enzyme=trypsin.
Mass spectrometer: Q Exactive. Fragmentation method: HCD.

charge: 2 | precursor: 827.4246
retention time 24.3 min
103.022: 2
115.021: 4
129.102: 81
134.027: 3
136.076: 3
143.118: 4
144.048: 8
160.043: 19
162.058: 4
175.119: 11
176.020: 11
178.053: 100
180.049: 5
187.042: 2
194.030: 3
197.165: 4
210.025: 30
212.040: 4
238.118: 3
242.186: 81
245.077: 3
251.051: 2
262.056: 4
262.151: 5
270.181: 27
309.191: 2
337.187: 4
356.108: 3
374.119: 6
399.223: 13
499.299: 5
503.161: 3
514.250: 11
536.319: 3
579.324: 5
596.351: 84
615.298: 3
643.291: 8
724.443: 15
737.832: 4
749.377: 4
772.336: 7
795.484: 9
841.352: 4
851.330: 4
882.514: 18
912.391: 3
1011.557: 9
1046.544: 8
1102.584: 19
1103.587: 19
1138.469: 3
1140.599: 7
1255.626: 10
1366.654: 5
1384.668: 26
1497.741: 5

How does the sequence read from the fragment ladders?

Given a precursor m/z of 827.4246 and a charge of 2+, the neutral mass equals 1652.835 Da.

y ladder (C-terminus first), start = water + proton (19.018):
y1 175.119: +156.101 = R
y? 499.299: +324.180 = a stretch of undetermined residues
y? 596.351: +97.052 = P
y? 724.443: +128.092 = K
y? 795.484: +71.041 = A
y? 882.514: +87.030 = S
y? 1011.557: +129.043 = E
y? 1140.599: +129.042 = E
y? 1255.626: +115.027 = D
y? 1384.668: +129.042 = E
y? 1497.741: +113.073 = L/I
Difference between MH+ and the last y ion: 156.10 = V with the terminal +57.02

b ladder, read from the N-terminal end, beginning with a proton (1.007):
b2 270.181: +269.174 = tentatively L/I + R, order unknown
b3 399.223: +129.042 = E
b4 514.250: +115.027 = D
b5 643.291: +129.041 = E
b6 772.336: +129.045 = E

So far the sequence reads [Carbamidomethyl]-VLEDEESAKP<gap 324.180>R, with masses in place of the unread parts. Mass does not tell L from I, so L stands for either.

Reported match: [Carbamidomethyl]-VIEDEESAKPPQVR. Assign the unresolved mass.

PQV accounts for the 324.180 gap (calc. 324.180).
The peptide's calculated mass is 1652.837 Da.

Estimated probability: 85%
Annotated peaks: 175.119 y1; 499.299 y4; 596.351 y5; 724.443 y6; 795.484 y7; 882.514 y8; 1011.557 y9; 1140.599 y10; 1255.626 y11; 1384.668 y12; 1497.741 y13; 749.377 y13++; 270.181 b2; 399.223 b3; 514.250 b4; 643.291 b5; 772.336 b6; 579.324 y5-NH3; 1366.654 y12-H2O; 841.352 b7-H2O; 912.391 b8-H2O; 129.102 a1; 242.186 a2; 615.298 a5; 245.077 internal ED; 356.108 internal EDE-H2O; 374.119 internal EDE; 503.161 internal EDEE